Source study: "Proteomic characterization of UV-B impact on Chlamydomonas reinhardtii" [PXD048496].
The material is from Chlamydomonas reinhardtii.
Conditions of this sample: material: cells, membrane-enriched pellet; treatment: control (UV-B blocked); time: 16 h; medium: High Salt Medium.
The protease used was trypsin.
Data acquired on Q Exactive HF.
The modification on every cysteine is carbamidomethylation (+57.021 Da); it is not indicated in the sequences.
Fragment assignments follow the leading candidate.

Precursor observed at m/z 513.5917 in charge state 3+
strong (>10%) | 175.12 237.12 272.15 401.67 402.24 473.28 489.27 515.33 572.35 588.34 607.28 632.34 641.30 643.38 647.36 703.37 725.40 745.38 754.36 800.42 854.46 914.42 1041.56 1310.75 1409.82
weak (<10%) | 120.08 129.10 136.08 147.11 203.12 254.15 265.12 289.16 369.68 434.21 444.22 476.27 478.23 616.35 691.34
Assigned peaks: 175.12 y1, 289.16 y3, 402.24 y4, 473.28 y5, 572.35 y6, 643.38 y7, 265.12 b2, 237.12 a2, 136.08 Y immonium
Candidates: {"TYLENQM[+15.9949]AVALGGR": "99%"}
Modifications: oxidation on M7 | Chemical formula: C65H107N19O22S | Calculated mass: 1537.7559 Da | Explained intensity: 18% | Cleavages seen: 7 of 13 | Neutral mass: 1537.753 Da
Likely co-fragmented peptide: MVLRPQEVVSVQR (3+), giving 489.27 y4, 588.34 y5, 1041.56 y9, 1310.75 y11, 1409.82 y12